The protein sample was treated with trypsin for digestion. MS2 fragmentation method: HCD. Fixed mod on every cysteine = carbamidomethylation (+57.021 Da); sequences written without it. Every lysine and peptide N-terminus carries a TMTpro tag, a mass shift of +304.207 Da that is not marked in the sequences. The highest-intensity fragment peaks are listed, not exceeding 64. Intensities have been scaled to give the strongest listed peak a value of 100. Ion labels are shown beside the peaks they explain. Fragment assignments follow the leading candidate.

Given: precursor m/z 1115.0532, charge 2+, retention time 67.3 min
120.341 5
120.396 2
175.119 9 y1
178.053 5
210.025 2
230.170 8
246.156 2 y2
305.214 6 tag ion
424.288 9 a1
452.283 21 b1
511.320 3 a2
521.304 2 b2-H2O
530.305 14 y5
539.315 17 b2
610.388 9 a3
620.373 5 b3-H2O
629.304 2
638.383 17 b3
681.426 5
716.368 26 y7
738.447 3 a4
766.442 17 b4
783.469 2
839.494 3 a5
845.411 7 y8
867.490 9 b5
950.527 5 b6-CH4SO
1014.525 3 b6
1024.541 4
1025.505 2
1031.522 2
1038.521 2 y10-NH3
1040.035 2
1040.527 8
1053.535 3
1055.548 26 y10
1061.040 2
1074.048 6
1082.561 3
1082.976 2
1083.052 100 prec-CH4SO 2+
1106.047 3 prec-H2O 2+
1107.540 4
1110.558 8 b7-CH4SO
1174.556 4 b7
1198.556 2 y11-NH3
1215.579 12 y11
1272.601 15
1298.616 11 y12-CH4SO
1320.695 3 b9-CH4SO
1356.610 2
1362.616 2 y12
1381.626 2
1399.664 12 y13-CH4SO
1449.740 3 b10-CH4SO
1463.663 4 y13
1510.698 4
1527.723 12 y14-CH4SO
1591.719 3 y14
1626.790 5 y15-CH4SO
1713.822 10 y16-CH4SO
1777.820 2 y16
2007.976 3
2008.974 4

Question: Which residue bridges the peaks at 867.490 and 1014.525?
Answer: A residue mass of 147.035, that of methionine (M) with oxidation, matches the observed gap of 147.035.

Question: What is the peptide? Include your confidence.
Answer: {"FSVQTM(ox)CPIEGEGNIAR": "99%"}

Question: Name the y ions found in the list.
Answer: y1, y2, y5, y7, y8, y10, y11, y12, y13, y14 and y16.

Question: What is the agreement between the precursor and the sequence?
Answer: Referenced to the computed m/z of 1115.0518, the error is +1.3 ppm.